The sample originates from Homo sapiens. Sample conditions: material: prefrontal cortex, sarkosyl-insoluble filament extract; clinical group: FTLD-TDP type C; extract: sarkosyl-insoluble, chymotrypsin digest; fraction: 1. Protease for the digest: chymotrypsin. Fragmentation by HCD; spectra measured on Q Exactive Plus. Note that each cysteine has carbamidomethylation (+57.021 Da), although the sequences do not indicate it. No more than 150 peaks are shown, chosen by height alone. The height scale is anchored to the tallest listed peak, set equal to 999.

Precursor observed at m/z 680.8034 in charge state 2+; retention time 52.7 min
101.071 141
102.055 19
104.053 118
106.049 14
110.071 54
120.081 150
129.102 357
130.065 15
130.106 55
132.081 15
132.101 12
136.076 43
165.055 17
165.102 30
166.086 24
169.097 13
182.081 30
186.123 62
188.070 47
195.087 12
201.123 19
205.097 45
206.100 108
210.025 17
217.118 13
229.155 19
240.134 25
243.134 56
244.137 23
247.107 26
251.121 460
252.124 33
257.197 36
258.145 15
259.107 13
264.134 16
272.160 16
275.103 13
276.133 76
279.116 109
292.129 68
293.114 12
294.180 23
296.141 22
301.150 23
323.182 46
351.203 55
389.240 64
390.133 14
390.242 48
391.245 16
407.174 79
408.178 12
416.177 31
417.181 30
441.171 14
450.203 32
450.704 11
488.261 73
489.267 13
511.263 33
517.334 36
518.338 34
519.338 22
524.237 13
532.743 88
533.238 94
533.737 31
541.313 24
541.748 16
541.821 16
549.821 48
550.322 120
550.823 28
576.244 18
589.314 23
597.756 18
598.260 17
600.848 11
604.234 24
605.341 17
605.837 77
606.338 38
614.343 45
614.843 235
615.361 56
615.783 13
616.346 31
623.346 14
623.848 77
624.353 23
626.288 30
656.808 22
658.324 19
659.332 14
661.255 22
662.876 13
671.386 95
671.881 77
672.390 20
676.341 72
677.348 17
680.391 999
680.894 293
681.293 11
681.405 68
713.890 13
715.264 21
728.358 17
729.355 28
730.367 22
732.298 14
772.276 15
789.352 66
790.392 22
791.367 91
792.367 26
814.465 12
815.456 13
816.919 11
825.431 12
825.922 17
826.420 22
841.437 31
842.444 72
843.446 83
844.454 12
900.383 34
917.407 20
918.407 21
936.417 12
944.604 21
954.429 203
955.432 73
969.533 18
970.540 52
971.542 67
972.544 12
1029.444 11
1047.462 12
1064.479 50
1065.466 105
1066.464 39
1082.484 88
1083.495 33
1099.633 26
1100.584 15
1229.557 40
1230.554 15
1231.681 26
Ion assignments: 101.071 = Q immonium | 104.053 = M immonium | 110.071 = H immonium | 120.081 = F immonium | 136.076 = Y immonium | 166.086 = y1+ | 251.121 = a2+ | 252.124 = a2+ M+1 | 279.116 = b2+ | 294.180 = y2+ | 323.182 = int HGK | 351.203 = y3+ | 407.174 = b3+ | 408.178 = b3+ M+1 | 441.171 = int DSTH | 488.261 = y4+ | 489.267 = y4+ M+1 | 532.743 = y9-H2O++ | 533.238 = y9-NH3++ | 533.737 = y9-NH3++ M+1 | 541.748 = y9++ | 589.314 = y5+ | 658.324 = y6-H2O+ | 659.332 = y6-H2O+ M+1 | 676.341 = y6+ | 677.348 = y6+ M+1 | 791.367 = y7+ | 792.367 = y7+ M+1 | 936.417 = y8-H2O+ | 954.429 = y8+ | 955.432 = y8+ M+1 | 1064.479 = y9-H2O+ | 1065.466 = y9-NH3+ | 1066.464 = y9-NH3+ M+1 | 1082.484 = y9+ | 1083.495 = y9+ M+1 | 1229.557 = y10+ | 1230.554 = y10+ M+1
Top candidate: MFQYDSTHGKF
P(correct): 99%
Mods: none; Elemental formula: C62H85N15O18S; Precursor mass error: +0.3 ppm; Matched intensity: 33%; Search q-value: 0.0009; Precursor neutral mass: 1359.592 Da
Probably co-isolated: KGDDLQAIKKEL, charge 2, m/z 679.39; its peaks: 132.101 = y1+ | 186.123 = b2+ | 301.150 = b3+ | 389.240 = y3+ | 416.177 = b4+ | 517.334 = y4+ | 728.358 = b7+ | 841.437 = b8+ | 969.533 = b9+